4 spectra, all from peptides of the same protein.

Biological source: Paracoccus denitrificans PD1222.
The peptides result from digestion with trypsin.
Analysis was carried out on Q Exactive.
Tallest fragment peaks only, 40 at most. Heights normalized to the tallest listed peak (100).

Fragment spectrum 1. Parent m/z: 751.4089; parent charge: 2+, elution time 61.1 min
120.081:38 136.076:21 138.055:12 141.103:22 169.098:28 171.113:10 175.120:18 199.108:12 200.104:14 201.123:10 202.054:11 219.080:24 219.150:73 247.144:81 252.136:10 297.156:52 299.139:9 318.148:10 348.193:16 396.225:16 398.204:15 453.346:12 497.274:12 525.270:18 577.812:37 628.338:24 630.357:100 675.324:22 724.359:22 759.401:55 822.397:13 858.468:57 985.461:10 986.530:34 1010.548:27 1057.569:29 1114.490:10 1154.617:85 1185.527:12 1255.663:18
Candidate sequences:
1) FVTPAQVEPGLTSR (strong)
Matched peaks:
175.120,y1
630.357,y6
759.401,y7
858.468,y8
986.530,y9
1057.569,y10
1154.617,y11
577.812,y11(2+)
1255.663,y12
628.338,y12(2+)
247.144,b2
348.193,b3
219.150,a2
141.103,int(PA-CO)
169.098,int(PA)
171.113,int(GL)
199.108,int(TP)
200.104,int(AQ)
201.123,int(VT)
297.156,int(PAQ)
396.225,int(PAQV)
398.204,int(TPAQ)
525.270,int(PAQVE)
120.081,F immonium

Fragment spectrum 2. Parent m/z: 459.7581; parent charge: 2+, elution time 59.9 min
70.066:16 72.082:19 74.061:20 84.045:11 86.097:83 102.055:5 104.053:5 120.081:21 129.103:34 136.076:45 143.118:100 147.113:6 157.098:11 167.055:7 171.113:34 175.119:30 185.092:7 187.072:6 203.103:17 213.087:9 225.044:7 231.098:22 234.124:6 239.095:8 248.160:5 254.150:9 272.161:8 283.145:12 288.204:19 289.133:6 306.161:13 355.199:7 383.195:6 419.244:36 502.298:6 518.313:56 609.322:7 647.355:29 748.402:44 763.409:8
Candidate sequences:
1) GLTEVLMR (very strong)
Matched peaks:
175.119,y1
306.161,y2
419.244,y3
518.313,y4
647.355,y5
748.402,y6
171.113,b2
272.161,b3
289.133,y2-NH3
254.150,b3-H2O
383.195,b4-H2O
143.118,a2
203.103,int(TE-CO)
213.087,int(TE-H2O)
231.098,int(TE)
72.082,V immonium
74.061,T immonium
84.045,E-H2O immonium
86.097,L/I immonium
102.055,E immonium
104.053,M immonium

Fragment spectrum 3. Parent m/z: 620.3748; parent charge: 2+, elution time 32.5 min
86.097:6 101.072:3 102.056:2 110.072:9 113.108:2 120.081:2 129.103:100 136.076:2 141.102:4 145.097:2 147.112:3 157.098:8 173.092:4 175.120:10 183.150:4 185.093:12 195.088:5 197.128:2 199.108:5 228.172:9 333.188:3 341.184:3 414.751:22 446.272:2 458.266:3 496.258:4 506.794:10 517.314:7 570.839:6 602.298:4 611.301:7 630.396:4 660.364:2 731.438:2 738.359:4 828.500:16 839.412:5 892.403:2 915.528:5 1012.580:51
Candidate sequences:
1) VKPSPTIAITGR (very strong)
Matched peaks:
175.120,y1
333.188,y3
446.272,y4
517.314,y5
630.396,y6
731.438,y7
828.500,y8
414.751,y8(2+)
915.528,y9
458.266,y9(2+)
1012.580,y10
506.794,y10(2+)
570.839,y11(2+)
228.172,b2
157.098,int(PS-CO)
185.093,int(PS)
199.108,int(PT)
86.097,L/I immonium

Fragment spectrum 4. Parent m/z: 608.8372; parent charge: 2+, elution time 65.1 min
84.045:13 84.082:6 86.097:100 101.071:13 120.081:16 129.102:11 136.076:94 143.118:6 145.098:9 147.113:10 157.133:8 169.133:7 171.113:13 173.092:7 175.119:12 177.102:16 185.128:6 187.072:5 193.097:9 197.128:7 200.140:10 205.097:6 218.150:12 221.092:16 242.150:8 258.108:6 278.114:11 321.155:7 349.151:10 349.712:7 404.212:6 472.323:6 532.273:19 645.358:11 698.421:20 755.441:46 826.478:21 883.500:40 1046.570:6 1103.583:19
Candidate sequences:
1) IGYGAGPEALIR (very strong)
Matched peaks:
175.119,y1
472.323,y4
698.421,y6
349.712,y6(2+)
755.441,y7
826.478,y8
883.500,y9
1046.570,y10
1103.583,y11
171.113,b2
143.118,a2
157.133,int(AL-CO)
185.128,int(AL)
193.097,int(GY-CO)
221.092,int(GY)
278.114,int(GYG)
349.151,int(GYGA)
84.045,E-H2O immonium
86.097,L/I immonium
136.076,Y immonium

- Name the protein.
  Aminotransferase (Pden_0938, A1B0K5).

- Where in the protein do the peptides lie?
  VKPSPTIAITGR (11-22), GLTEVLMR (188-195), FVTPAQVEPGLTSR (217-230), IGYGAGPEALIR (248-259).

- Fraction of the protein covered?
  The peptides include 46 of the 400 residues of the protein (12%).